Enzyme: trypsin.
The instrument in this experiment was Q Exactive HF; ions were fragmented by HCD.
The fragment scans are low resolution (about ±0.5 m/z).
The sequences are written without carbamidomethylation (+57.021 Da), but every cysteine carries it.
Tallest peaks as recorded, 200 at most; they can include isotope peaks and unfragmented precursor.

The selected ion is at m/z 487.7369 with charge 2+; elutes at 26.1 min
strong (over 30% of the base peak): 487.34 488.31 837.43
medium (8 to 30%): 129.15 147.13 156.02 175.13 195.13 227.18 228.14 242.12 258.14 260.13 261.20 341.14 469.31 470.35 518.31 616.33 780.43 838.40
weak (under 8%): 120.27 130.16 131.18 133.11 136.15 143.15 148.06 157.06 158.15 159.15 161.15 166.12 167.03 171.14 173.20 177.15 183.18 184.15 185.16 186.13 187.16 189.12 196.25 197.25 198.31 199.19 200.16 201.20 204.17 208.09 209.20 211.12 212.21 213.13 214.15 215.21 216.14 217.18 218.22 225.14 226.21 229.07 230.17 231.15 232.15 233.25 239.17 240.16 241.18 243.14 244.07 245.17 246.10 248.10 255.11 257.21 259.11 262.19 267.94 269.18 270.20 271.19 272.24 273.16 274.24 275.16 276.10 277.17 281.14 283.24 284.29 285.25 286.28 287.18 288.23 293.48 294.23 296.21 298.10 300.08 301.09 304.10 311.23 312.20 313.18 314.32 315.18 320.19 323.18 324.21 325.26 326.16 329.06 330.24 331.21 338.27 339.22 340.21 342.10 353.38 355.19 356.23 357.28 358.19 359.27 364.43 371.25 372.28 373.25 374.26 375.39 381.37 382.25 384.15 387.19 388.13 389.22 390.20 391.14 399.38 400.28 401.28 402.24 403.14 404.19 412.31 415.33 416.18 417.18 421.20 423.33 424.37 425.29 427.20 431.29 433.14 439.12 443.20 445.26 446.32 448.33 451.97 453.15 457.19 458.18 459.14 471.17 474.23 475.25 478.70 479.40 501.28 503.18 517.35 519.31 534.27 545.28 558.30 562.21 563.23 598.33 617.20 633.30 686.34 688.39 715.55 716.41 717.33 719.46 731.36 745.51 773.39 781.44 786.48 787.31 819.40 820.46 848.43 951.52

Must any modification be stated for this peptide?
Nope.

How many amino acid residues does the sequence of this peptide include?
8 residues in total.

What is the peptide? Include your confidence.
HGFDTLER
Confidence: confident, 99%

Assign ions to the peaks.
175.13 y1, 304.10 y2, 417.18 y3, 518.31 y4, 260.13 y4++, 633.30 y5, 780.43 y6, 837.43 y7, 195.13 b2, 457.19 b4, 558.30 b5, 287.18 y2-NH3, 400.28 y3-NH3, 616.33 y5-NH3, 819.40 y7-H2O, 324.21 b3-H2O, 167.03 a2, 478.70 precursor-H2O++, 458.18 b4 isotope, 519.31 y4 isotope, 617.20 y5-NH3 isotope, 781.44 y6 isotope, 838.40 y7 isotope

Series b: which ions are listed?
b2, b4 and b5.

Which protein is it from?
Molybdenum cofactor sulfurase (MOCOS, Q96EN8), residues 330 to 337.

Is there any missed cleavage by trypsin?
Zero.